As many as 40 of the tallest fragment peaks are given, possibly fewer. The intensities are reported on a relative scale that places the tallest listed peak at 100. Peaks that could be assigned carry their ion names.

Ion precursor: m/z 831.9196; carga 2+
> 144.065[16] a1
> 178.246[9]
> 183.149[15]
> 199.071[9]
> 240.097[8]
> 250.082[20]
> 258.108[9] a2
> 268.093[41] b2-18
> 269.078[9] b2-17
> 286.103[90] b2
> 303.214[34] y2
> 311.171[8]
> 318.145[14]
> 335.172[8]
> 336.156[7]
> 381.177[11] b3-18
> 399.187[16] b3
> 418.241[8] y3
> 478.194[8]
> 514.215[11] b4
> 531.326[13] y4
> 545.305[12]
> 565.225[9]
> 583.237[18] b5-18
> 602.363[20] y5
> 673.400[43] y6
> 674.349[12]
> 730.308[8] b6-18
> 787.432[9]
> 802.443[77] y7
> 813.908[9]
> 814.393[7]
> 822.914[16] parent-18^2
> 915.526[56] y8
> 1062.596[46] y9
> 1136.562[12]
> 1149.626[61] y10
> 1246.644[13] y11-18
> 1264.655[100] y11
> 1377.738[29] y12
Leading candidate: (ac)-ENIDSFIEAALDRK
Match confidence: leaning

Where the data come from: The analysed material came from Prevotella intermedia ATCC 25611 = DSM 20706. Sample conditions: strain: ATCC 25611; medium: brain-heart infusion and tryptic soy broth with hemin, vitamin K and cysteine; time: 24 h growth. The protein sample was treated with trypsin for digestion. The experiment used Orbitrap Fusion Lumos as its mass spectrometer.